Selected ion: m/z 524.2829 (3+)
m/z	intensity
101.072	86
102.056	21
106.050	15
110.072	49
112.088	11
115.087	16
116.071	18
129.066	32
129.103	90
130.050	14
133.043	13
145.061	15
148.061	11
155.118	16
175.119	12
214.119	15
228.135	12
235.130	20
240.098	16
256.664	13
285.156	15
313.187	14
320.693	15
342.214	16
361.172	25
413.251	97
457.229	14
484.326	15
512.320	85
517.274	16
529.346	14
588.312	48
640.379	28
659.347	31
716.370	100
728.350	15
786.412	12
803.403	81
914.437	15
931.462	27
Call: KAAAAVQQSGAARPTGS
Match probability: 0.99
Elemental formula: C64H111N23O23; Calculated mass: 1569.8223 Da; Share of listed intensity explained: 71%; Bonds covered: 11 of 16; Protein: Mitochondrial import inner membrane translocase subunit (BOX15_Mlig019112g1, A0A267FYI7); Position in protein: 101-117; Taxon: Macrostomum lignano; Neutral mass: 1569.827 Da; Order not fixed by the main ion series: K1-A4, P14-G16
Fragment assignments:
- y8, 716.37
- b5, 413.25
- Imm-Q, 101.07
- b6, 512.32
- y9, 803.40
- y6, 588.31
- internal GA, 129.07
- y7, 659.35
- b7, 640.38
- y10, 931.46
- y4, 361.17
- b4, 342.21
- y5, 517.27
- y2-H2O, 145.06
- a6, 484.33
- internal AAAA, 285.16
- b7++, 320.69
- y1, 106.05
- internal AAA, 214.12
- y10-NH3, 914.44
- internal AAAV, 313.19
- y10-H2O++, 457.23
- b6++, 256.66
- internal VQ, 228.14
- Imm-R-NH3, 112.09

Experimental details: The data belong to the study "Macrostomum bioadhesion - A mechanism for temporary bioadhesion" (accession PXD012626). Species sampled: Macrostomum lignano. Sample details: strain: DV1; material: tail tissue; extract: deglycosylated. Digestion enzyme: Lys-N. Data were collected with HCD fragmentation on Q Exactive.